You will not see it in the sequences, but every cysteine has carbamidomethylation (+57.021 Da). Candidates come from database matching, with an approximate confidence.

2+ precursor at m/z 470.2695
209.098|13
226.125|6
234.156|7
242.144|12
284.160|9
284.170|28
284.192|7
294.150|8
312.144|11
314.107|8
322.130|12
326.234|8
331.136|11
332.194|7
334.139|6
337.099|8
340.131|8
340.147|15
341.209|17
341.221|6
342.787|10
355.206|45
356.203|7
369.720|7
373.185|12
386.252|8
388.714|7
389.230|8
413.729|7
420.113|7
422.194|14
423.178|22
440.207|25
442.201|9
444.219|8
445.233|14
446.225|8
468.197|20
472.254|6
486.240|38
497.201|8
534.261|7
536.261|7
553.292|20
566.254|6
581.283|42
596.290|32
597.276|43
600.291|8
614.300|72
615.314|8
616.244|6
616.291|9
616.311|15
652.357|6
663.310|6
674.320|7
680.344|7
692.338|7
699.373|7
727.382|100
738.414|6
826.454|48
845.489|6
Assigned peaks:
727.382 y6
614.300 y5
826.454 y7
355.206 y3
597.276 y5-NH3
486.240 y4
284.170 y2
468.197 int QMAH
373.185 int IQM
444.219 int IQMA
326.234 b3
413.729 y7 2+
388.714 b7-NH3 2+
472.254 int VIQM
Interpretation: LVIQMAHK
How sure: 99%
Other candidates: -
Monoisotopic mass: 938.5372 Da | Mass error: -13.5 ppm | Matched intensity: 45% | Bonds covered: 6 of 7 | Specificity: one end was not made by the enzyme

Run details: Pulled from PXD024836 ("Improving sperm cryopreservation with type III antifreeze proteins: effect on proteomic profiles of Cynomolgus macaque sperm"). Experimental condition: organism: Macaca fascicularis; material: sperm. Proteolysis: trypsin. Acquired on timsTOF Pro.